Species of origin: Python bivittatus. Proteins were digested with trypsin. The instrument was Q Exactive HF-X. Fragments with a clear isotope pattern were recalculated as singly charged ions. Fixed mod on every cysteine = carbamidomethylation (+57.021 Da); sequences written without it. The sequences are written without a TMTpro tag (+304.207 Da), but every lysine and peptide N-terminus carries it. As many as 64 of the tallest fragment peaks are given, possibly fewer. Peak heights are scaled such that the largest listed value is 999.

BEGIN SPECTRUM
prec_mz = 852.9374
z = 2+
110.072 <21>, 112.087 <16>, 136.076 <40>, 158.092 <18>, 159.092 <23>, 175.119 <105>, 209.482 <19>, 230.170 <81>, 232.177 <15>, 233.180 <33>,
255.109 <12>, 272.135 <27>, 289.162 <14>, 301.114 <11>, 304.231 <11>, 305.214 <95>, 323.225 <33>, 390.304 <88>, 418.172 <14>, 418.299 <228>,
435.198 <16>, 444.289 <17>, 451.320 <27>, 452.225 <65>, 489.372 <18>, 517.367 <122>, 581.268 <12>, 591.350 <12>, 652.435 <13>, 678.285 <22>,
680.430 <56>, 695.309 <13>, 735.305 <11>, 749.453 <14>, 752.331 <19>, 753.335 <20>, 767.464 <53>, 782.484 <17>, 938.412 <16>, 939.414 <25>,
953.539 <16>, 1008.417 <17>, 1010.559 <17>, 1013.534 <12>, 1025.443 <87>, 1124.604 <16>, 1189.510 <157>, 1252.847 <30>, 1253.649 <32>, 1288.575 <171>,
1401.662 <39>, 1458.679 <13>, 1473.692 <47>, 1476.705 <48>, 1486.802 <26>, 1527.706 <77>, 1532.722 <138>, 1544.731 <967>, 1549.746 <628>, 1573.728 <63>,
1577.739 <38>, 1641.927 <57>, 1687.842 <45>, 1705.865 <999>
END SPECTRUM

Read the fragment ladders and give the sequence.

Precursor m/z 852.9374, charge 2+, neutral mass 1703.860 Da.

We read the y series from the C-terminus, starting from water plus a proton (19.018):
y1 175.119: +156.101 = R
y2 289.162: +114.043 = N
y3 452.225: +163.063 = Y
y4 581.268: +129.043 = E
y5 695.309: +114.041 = N
y6 752.331: +57.022 = G
y7 938.412: +186.081 = W
y8 1025.443: +87.031 = S
Step from the final y ion to the whole peptide (MH+): 679.42 = a gap that this step does not resolve

The b ions, taken from the N-terminus, build up from a proton (1.007):
b1 418.299: +417.292 = L/I with the terminal +304.21
b2 517.367: +99.068 = V
b3 680.430: +163.063 = Y
b4 767.464: +87.034 = S
b5 953.539: +186.075 = W
b6 1010.559: +57.020 = G
b7 1124.604: +114.045 = N
b8 1253.649: +129.045 = E
The last b ion falls 433.21 short of MH+ minus water, which corresponds to a gap that this step does not resolve

Peptide match LVYSWGNEYNR; calc. mass 1703.859 Da. The masses do not tell L from I, so that choice is not read from the ladders.

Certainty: firm
Assigned peaks: imm(R-NH3) = 112.087 | imm(Y) = 136.076 | y1-NH3 = 158.092 | imm(W) = 159.092 | y1 = 175.119 | y2-NH3 = 272.135 | y2 = 289.162 | internal-GNE = 301.114 | whole tag = 305.214 | a1 = 390.304 | b1 = 418.299 | y3-NH3 = 435.198 | y3 = 452.225 | a2 = 489.372 | b2 = 517.367 | y4 = 581.268 | a3 = 652.435 | y5-NH3 = 678.285 | b3 = 680.430 | y5 = 695.309 | y6-NH3 = 735.305 | b4-H2O = 749.453 | y6 = 752.331 | b4 = 767.464 | y7 = 938.412 | b5 = 953.539 | y8-NH3 = 1008.417 | b6 = 1010.559 | y8 = 1025.443 | b7 = 1124.604 | b8 = 1253.649